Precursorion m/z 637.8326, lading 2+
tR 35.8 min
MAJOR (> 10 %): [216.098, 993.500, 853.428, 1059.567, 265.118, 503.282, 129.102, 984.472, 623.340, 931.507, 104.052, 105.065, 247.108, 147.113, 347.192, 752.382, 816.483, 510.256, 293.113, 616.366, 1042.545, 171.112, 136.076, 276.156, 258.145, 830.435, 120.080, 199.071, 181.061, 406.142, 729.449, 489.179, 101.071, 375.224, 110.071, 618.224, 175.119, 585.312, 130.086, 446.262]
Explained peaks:
- y1 +K, 147.113
- y2 +E, 276.156
- y3 +V, 375.224
- y4 +A, 446.262
- y5 +G, 503.282
- y6 +L, 616.366
- y7 +L, 729.449
- y8 +S, 816.483
- y9 +D, 931.507
- y10 +Q, 1059.567
- b2 +SQ, 216.098
- y1-18, 129.102
- y1-17, 130.086
- y2-18, 258.145
- y10-17, 1042.545
- y11-18^2+, 585.312
- b2-17, 199.071
- imm(Q), 101.071
Likeliest peptide: SQQDSLLGAVEK
ID confidence: 0.99
Mods: none; Monoisotopic mass: 1273.6514 Da; Precursor error: -0.6 ppm; Matched intensity: 44%; Cleavages seen: 10 of 11; Measured neutral mass: 1273.651 Da

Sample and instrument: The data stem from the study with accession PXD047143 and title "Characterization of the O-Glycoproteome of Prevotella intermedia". Taxon: Prevotella intermedia ATCC 25611 = DSM 20706. Sample conditions: strain: ATCC 25611. Protease used: trypsin. Recorded on Orbitrap Fusion Lumos.